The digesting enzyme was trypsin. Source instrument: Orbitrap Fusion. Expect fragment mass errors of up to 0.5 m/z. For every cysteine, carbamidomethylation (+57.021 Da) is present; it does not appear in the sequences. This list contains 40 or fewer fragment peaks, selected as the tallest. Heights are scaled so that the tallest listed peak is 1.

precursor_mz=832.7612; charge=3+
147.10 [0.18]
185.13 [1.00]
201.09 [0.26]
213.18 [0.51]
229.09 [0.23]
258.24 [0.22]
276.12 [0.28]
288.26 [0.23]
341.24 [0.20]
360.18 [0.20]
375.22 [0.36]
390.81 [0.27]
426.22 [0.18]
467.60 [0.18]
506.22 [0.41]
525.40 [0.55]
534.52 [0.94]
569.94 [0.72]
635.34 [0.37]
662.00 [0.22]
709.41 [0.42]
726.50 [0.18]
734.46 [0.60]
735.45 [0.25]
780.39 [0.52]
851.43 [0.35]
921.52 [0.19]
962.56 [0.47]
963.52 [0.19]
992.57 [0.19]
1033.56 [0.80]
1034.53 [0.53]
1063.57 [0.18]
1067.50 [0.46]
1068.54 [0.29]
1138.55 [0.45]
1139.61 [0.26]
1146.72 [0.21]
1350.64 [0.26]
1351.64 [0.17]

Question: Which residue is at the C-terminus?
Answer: That is lysine (K).

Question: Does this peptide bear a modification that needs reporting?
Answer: None to report.

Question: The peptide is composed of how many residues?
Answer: 23 residues in total.

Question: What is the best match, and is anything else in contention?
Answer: VLPPHDYVAATDAIAEVVEMVEK - 99%

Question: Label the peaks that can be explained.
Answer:
147.10 → y1
276.12 → y2
375.22 → y3
506.22 → y4
635.34 → y5
734.46 → y6
962.56 → y8
1033.56 → y9
1146.72 → y10
213.18 → b2
921.52 → b8
992.57 → b9
1063.57 → b10
1350.64 → b13
258.24 → y2-H2O
185.13 → a2
735.45 → y6 isotope
963.52 → y8 isotope
1034.53 → y9 isotope
1351.64 → b13 isotope

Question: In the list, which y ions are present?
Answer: y1, y2, y3, y4, y5, y6, y8, y9 and y10.

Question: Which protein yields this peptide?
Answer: L-cysteine:1D-myo-inositol 2-amino-2-deoxy-alpha-D-glucopyranoside ligase (mshC, A0QZY0), residues 120 to 142.